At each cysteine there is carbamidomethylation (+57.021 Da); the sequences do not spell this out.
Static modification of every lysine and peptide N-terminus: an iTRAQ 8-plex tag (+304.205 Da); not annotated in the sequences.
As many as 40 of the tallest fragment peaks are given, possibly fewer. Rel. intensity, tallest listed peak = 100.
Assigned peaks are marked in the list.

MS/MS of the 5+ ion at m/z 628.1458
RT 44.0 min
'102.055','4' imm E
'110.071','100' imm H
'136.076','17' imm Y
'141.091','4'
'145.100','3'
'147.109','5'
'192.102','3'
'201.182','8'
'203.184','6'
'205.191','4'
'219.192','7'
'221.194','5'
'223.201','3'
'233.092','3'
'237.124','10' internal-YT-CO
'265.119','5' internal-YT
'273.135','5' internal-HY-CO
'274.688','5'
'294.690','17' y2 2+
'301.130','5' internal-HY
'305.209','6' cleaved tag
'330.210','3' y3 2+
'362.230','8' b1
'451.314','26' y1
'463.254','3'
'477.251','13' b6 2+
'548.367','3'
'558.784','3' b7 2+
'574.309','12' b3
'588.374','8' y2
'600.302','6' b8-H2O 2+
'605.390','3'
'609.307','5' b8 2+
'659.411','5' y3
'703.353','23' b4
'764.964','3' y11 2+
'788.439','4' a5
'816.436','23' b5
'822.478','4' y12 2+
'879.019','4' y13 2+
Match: GPDELHYTYLDTFGRPVIVAHK - very strong, 99%
Modified residues: only the fixed ones
Molecular formula: C131[13C]14H222N36[15N]2O39
Error: -1.3 ppm
Cleavages seen: 13 of 21
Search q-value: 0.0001
Measured neutral mass: 3135.693 Da
Stretches of unproven order: P2-D3, T12-V19

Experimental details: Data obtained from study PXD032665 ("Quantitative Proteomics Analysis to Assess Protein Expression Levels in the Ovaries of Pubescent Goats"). This sample is of Capra hircus origin. Sample conditions: strain: Anhui white goat; material: ovary; itraq mix: prepubertal and pubertal ovaries. Protein cleavage by trypsin. Instrument | Q Exactive HF.